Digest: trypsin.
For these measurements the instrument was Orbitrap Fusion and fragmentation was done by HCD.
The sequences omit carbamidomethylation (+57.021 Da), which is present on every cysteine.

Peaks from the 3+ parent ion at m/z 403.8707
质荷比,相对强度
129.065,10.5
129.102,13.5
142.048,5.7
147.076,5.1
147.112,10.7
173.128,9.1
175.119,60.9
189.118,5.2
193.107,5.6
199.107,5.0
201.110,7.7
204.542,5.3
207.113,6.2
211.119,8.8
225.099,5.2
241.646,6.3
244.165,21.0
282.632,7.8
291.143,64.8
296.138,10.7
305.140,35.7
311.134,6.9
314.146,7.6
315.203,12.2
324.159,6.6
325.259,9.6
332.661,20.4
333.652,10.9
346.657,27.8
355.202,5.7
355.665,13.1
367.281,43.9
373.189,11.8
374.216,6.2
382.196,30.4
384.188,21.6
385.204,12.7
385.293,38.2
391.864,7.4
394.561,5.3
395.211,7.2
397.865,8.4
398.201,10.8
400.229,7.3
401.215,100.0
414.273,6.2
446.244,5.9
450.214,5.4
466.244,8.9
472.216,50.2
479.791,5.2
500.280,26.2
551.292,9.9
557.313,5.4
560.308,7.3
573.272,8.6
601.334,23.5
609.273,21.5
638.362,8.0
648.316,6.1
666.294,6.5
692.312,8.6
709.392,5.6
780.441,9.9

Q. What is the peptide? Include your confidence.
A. AREDHTVPER (prob. 0.99)

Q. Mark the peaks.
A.
- y1+, 175.119
- y3++, 201.110
- b2-NH3+, 211.119
- b5-H2O++, 296.138
- b5++, 305.140
- b6-H2O++, 346.657
- b6++, 355.665
- y3-NH3+, 384.188
- precursor-H2O+++, 397.865
- precursor-H2O+++ isotope, 398.201
- y3+, 401.215
- b4+, 472.216
- y4+, 500.280
- y5+, 601.334
- b5+, 609.273
- b6-H2O+, 692.312